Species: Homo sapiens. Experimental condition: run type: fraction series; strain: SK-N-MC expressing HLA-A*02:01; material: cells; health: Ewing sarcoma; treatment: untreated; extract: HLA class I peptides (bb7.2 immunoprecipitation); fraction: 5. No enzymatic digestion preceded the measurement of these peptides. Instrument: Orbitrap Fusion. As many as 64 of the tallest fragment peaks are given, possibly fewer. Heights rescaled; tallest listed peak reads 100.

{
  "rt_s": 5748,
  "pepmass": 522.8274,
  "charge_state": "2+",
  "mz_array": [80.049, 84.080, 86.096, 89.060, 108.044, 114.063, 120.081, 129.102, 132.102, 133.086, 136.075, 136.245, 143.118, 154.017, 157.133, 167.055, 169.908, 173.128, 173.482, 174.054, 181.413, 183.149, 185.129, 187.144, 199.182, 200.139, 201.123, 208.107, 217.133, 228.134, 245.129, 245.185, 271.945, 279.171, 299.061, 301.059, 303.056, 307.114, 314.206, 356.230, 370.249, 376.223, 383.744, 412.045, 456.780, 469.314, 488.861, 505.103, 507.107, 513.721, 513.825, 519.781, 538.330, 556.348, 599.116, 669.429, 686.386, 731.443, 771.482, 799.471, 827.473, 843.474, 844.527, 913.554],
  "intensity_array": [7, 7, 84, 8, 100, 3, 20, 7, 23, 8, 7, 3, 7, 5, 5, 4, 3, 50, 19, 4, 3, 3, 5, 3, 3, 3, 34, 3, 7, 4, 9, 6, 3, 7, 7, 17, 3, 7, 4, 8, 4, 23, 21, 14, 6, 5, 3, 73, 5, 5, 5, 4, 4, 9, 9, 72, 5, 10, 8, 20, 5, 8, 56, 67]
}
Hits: {"SLLKNLPFL": "confident"}
PTMs: none; Molecular formula: C51H85N11O12; Source protein: F-box/LRR-repeat protein 18 (FBXL18, Q96ME1); Observed mass: 1043.640 Da; Order not shown by the fragments: S1-L2, K4-N5
Assignments: {"immonium L/I": 86.096, "b6": 669.429, "b8": 913.554, "y7": 844.527, "a2": 173.128, "b2": 201.123, "y1": 132.102, "y3": 376.223, "b7(2+)": 383.744, "immonium F": 120.081, "y6": 731.443, "b5": 556.348, "internal PF": 245.129, "internal LKN": 356.230, "immonium K-NH3": 84.080, "internal PF-CO": 217.133, "y2": 279.171, "internal LLKN": 469.314, "prec-H2O(2+)": 513.825, "b5-H2O": 538.330, "internal NL": 228.134, "b3": 314.206, "internal NL-CO": 200.139}